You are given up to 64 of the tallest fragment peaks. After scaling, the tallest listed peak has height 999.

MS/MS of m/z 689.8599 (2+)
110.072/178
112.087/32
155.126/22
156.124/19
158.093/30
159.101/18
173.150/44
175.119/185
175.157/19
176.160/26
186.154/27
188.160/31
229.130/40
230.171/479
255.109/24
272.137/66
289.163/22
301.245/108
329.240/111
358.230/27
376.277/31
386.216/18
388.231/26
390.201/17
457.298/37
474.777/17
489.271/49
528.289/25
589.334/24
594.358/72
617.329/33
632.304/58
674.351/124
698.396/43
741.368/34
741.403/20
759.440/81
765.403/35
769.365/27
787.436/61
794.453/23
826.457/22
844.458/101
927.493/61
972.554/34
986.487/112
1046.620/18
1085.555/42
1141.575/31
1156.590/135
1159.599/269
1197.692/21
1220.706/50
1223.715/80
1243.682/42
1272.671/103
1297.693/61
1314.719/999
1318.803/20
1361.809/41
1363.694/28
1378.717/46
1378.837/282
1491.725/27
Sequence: [+229.1629]-VC[+57.0215]QGIGM[+15.9949]VNR
Match confidence: firm, 99%
Not ruled out: nothing close
Modifications: a TMT 6/10/11-plex tag on the N-terminus, carbamidomethylation on C2 and oxidation on M7
Explained intensity: 37%
Protein match: Peptidyl-prolyl cis-trans isomerase-like 1 (PPIL1, Q9Y3C6)
Location: 132-141
Neutral mass: 1377.705 Da
Labelled peaks:
mz,ion
230.171,tag ion
175.119,y1
674.351,b4
986.487,y9-CH4SO
329.240,b1
301.245,a1
844.458,b6
759.440,a5
272.137,y2-NH3
787.436,b5
927.493,b7-CH4SO
489.271,b2
1378.717,precursor
698.396,y7-CH4SO
617.329,b3
112.087,immonium R-NH3
158.093,y1-NH3
388.231,y3
528.289,y5-CH4SO
589.334,a3
289.163,y2
826.457,y8-CH4SO

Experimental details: Material from Homo sapiens was analysed. Recorded for this sample: strain: iPSC line with NKX2-1 GFP and SFTPC tdTomato reporters; material: iPSC-derived alveolar epithelial type 2 cells; genotype: doxycycline-inducible KRAS G12D in AAVS1; extract: whole proteome; tmt mix: doxycycline vs vehicle. Digestion enzyme: trypsin. Instrument used: Q Exactive HF-X. Where isotope peaks gave a fragment's charge, it was converted to its singly charged m/z.